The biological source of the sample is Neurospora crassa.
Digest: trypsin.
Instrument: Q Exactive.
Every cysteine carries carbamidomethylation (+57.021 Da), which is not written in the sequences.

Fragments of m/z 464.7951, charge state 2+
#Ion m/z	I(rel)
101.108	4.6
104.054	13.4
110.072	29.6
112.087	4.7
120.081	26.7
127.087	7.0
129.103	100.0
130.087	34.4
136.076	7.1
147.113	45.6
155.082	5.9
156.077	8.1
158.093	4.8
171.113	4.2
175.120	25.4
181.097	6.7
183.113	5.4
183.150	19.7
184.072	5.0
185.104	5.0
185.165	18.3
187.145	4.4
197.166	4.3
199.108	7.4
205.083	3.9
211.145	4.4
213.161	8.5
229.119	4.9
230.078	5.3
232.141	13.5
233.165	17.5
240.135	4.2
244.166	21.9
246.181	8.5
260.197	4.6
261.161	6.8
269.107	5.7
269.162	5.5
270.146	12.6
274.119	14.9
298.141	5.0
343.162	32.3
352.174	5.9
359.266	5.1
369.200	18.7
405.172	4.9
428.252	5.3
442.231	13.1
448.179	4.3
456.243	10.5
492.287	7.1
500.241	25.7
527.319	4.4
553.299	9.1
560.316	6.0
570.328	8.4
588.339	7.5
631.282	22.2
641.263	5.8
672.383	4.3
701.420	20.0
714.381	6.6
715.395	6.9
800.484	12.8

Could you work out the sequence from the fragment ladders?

Neutral precursor mass: 927.576 Da, from m/z 464.7951 at charge 2+.

y series, read from the C-terminus, starting from water plus a proton (19.018):
y1 147.113: +128.095 = K
y2 246.181: +99.068 = V
y3 359.266: +113.085 = L/I
y5 588.339: +229.073 = a gap (could be D + N, in either order)
y6 701.420: +113.081 = L/I
y7 800.484: +99.064 = V
Subtract the last y ion from the whole peptide (MH+): 128.10 = K

The steps fix KVL{229.073}LVK, where a mass stands for residues that they leave open. Read L as L or I.

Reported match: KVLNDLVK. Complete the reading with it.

229.073: ND, 229.070 by calculation
The whole peptide comes to 927.575 Da, against 927.576 measured.

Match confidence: 99%
Identified fragments: 147.113: y1 | 246.181: y2 | 359.266: y3 | 588.339: y5 | 701.420: y6 | 800.484: y7 | 570.328: b5 | 129.103: y1-H2O | 130.087: y1-NH3 | 211.145: b2-NH3 | 553.299: b5-NH3 | 101.108: a1 | 343.162: internal LND | 442.231: internal VLND | 456.243: internal LNDL